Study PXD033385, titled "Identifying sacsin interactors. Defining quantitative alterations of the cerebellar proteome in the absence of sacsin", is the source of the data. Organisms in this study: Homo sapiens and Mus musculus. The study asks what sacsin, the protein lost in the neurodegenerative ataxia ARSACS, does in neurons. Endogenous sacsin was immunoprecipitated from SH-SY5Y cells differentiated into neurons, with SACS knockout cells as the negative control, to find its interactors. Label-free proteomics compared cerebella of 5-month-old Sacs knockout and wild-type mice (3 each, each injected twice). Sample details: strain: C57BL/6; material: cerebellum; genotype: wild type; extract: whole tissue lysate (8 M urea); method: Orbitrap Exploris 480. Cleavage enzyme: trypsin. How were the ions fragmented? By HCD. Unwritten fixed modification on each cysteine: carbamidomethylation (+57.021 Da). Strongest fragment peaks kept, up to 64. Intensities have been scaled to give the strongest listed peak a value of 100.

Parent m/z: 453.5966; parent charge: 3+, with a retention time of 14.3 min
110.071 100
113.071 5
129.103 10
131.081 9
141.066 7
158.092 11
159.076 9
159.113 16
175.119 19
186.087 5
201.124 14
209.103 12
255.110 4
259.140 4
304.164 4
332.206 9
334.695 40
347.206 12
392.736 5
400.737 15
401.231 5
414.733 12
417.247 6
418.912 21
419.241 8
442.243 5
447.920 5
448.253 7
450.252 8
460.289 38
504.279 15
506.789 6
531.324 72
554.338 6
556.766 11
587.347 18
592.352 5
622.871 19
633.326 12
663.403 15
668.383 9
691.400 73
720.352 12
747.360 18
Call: NAIRVHHALATR
Chance of being right: 99%
Runners-up: nothing close
Elemental formula: C58H99N23O15
Monoisotopic mass: 1357.7691 Da
Bonds covered: 8 of 11
Stretches of unproven order: I3-V5, A10-T11
Explained peaks: [(110.071, "Imm-H"), (691.400, "b6+"), (531.324, "y5+"), (334.695, "y6++"), (460.289, "y4+"), (175.119, "y1+"), (622.871, "y11++"), (587.347, "y10++"), (663.403, "a6+"), (414.733, "b7++"), (209.103, "internal-HA"), (347.206, "y3+"), (158.092, "a2+"), (668.383, "y6+"), (450.252, "b8++"), (448.253, "precursor-NH3+++ iso1"), (554.338, "b5+"), (506.789, "b9++"), (186.087, "b2+"), (447.920, "precursor-NH3+++"), (259.140, "y2-NH3+")]